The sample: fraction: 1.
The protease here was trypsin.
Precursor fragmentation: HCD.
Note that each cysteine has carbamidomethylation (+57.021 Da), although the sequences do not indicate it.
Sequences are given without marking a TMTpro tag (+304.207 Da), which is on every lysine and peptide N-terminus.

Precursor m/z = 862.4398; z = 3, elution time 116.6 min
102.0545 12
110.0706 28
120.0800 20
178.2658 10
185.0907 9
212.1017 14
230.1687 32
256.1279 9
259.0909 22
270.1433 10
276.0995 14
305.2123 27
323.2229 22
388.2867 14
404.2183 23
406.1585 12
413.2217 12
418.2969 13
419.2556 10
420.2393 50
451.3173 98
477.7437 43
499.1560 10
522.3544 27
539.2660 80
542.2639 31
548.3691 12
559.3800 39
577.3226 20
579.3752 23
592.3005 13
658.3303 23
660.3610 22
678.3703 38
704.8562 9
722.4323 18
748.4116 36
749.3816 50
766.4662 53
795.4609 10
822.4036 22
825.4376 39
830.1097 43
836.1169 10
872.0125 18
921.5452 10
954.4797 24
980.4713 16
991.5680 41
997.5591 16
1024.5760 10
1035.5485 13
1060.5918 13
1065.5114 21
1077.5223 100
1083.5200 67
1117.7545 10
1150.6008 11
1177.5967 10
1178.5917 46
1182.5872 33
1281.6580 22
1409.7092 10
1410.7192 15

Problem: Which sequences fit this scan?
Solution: NASTFEEVVQVPSAY[Phospho]QK
Assignment confidence: 99%

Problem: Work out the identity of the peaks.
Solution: 102.05 -> imm E | 120.08 -> imm F | 185.09 -> int. PS | 256.13 -> int. PSA | 259.09 -> int. EE | 305.21 -> cleaved tag | 406.16 -> int. FEE | 419.26 -> b1 | 451.32 -> y1 | 499.16 -> int. PSAY[Phospho] | 539.27 -> y6(2+) | 577.32 -> b3 | 579.38 -> y2 | 660.36 -> b4-H2O | 678.37 -> b4 | 822.40 -> y3 | 825.44 -> b5 | 954.48 -> b6 | 980.47 -> y5 | 1065.51 -> b7-H2O | 1077.52 -> y6 | 1083.52 -> b7 | 1182.59 -> b8 | 1281.66 -> b9 | 1409.71 -> b10 | 1410.72 -> b10 isotope

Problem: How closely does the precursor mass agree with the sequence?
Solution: Theoretical m/z = 862.4430, thus error = -3.7 ppm.